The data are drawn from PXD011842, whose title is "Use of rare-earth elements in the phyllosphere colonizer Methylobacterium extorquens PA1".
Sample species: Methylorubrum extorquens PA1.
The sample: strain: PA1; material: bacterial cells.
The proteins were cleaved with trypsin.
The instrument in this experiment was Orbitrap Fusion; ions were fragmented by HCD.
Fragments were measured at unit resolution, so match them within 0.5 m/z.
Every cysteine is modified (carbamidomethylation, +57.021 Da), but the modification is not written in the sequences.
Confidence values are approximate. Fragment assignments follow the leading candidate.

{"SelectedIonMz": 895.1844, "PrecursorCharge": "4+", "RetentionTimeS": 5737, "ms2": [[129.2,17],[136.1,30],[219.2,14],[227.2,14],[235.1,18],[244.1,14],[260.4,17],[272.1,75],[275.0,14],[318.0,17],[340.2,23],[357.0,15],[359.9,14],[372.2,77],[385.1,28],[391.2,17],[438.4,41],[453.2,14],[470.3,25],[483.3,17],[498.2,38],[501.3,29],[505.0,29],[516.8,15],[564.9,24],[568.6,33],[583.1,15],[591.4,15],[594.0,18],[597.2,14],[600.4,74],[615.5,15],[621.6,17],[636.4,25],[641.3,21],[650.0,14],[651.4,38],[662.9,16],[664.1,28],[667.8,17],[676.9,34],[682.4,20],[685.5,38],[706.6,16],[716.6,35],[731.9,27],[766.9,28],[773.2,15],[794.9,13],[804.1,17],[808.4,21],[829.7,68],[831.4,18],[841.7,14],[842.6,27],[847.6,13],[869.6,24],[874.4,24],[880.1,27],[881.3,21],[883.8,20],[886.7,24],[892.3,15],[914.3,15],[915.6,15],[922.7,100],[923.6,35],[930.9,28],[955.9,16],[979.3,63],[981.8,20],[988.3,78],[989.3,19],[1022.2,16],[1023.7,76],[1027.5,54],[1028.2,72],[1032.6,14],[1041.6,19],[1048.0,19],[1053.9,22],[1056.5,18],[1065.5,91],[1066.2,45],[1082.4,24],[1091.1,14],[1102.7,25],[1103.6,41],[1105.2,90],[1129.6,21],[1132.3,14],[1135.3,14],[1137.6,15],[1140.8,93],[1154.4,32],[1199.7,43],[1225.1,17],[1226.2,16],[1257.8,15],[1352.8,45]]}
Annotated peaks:
275.0 y3
372.2 y4
501.3 y5
594.0 y11^2
651.4 y12^2
829.7 y15^2
922.7 y16^2
615.5 y16^3
988.3 y17^2
1023.7 y18^2
1105.2 y19^2
1140.8 y20^2
1027.5 y28^3
272.1 b3
385.1 b4
498.2 b5
564.9 b11^2
1199.7 b12
600.4 b12^2
650.0 b13^2
685.5 b14^2
766.9 b15^2
244.1 a3
1065.5 y29^3 or b20-H2O^2
136.1 imm. Y
Peptide call: N(+0.98)GVLISNDKGEAVAYAMWNLEDRGPMMIEPGAK
Certainty: 95%
Modified residues: deamidation on N1 | Molecular formula: C155H245N41O50S3 | Intensity explained: 43% | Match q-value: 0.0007 | Protein match: Large ribosomal subunit assembly factor BipA (typA, A0A1S1P7R4) | Protein positions: 484-516 | Protein's organism: Methylorubrum extorquens